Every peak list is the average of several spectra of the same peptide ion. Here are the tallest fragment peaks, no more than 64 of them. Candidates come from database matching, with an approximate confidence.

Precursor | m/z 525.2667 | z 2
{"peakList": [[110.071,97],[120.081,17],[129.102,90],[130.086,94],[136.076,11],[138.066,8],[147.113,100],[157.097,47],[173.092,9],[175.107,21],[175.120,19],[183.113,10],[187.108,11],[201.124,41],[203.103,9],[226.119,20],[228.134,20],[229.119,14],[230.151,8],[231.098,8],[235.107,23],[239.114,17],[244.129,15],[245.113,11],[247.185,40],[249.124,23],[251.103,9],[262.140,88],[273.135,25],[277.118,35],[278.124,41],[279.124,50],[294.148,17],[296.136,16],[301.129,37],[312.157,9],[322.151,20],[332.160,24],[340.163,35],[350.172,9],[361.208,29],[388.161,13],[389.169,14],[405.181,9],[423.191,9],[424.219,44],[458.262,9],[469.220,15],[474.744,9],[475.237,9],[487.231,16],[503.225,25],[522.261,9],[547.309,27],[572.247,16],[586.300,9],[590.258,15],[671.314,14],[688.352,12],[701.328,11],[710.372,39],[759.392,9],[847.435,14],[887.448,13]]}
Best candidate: TTHYSVVDK, probability 0.99
Source protein: Glutathione hydrolase proenzyme (ggt, P18956); Location: 391-399; Organism: Escherichia coli; Residues whose order the peaks leave open: none
Labelled peaks: {"110.071": "H immonium", "129.102": "y1-H2O+", "130.086": "y1-NH3+", "136.076": "Y immonium", "147.113": "y1+", "175.107": "a2+", "187.108": "internal-SV", "203.103": "b2+", "239.114": "internal-TH", "244.129": "y2-H2O+", "245.113": "y2-NH3+", "251.103": "internal-YS", "262.140": "y2+", "273.135": "internal-HY-CO", "301.129": "internal-HY", "322.151": "b3-H2O+", "332.160": "internal-YSV-H2O", "340.163": "b3+", "350.172": "internal-YSV", "361.208": "y3+", "388.161": "internal-HYS", "424.219": "y7++", "474.744": "y8++", "475.237": "a4+", "487.231": "internal-HYSV", "503.225": "b4+", "547.309": "y5+", "572.247": "b5-H2O+", "590.258": "b5+", "671.314": "b6-H2O+", "710.372": "y6+", "847.435": "y7+"}

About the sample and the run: The analysed material came from Escherichia coli. Fragmented using HCD.